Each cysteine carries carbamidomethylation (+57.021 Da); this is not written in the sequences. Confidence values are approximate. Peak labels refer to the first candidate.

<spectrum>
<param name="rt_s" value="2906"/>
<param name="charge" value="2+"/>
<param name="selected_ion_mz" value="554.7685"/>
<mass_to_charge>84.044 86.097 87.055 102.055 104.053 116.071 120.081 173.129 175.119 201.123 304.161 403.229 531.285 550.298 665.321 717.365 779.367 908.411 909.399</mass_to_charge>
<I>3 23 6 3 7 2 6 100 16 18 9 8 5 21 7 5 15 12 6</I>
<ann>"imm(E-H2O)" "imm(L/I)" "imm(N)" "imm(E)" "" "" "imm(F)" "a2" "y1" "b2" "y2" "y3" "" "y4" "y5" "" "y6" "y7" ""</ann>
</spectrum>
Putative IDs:
  SLENDFVER (99%)
Elemental formula: C47H73N13O18
Calculated mass: 1107.5197 Da
Precursor mass error: +2.5 ppm
Intensity explained: 91%
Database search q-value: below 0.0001
Source protein: Acetyl-coA carboxylase (BN1205_071180, V4YZX5)
Residues: 1933-1941
Order taken from the database: S1-L2

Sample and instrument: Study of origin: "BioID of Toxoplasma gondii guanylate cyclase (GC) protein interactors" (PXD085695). This sample is of Toxoplasma gondii RH origin. Digestion protease: trypsin. Acquisition was done on Q Exactive.